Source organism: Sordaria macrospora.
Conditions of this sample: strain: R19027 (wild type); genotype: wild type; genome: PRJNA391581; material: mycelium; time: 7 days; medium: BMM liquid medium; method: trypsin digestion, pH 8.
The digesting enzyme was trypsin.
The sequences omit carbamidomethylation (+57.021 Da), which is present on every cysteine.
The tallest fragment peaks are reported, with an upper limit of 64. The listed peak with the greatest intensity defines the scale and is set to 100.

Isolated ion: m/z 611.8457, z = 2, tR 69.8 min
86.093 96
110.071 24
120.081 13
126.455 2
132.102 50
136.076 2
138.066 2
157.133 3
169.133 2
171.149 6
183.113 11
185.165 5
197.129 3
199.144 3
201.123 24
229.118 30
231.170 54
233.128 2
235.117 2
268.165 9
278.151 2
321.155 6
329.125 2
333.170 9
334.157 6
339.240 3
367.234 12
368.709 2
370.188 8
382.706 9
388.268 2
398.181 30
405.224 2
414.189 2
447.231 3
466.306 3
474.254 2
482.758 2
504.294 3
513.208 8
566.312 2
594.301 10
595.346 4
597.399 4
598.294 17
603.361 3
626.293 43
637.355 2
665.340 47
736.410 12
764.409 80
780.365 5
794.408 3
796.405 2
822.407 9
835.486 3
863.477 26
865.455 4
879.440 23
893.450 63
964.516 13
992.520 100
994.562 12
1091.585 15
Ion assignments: 132.102 (y1), 231.170 (y2), 597.399 (y6), 994.562 (y9), 229.118 (b2), 626.293 (b5), 822.407 (b7), 893.450 (b8), 447.231 (b8²⁺), 992.520 (b9), 1091.585 (b10), 201.123 (a2), 598.294 (a5), 865.455 (a8), 169.133 (int PV-CO), 171.149 (int VV-CO), 197.129 (int PV), 199.144 (int VV), 235.117 (int HP), 268.165 (int PVA), 367.234 (int PVAV), 398.181 (int PYH), 405.224 (int HPVA), 513.208 (int DPYH), 594.301 (int PYHPV), 665.340 (int PYHPVA), 110.071 (immonium H), 136.076 (immonium Y)
Possible peptides:
- IDPYHPVAVVL, almost certain, 99%
Mods: none
Monoisotopic mass: 1221.6758 Da
Error: +0.9 ppm
Bonds covered: 6 of 10
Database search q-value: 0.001
Taxon: Sordaria macrospora
Observed mass: 1221.677 Da
Peptide ends: one end was not made by the enzyme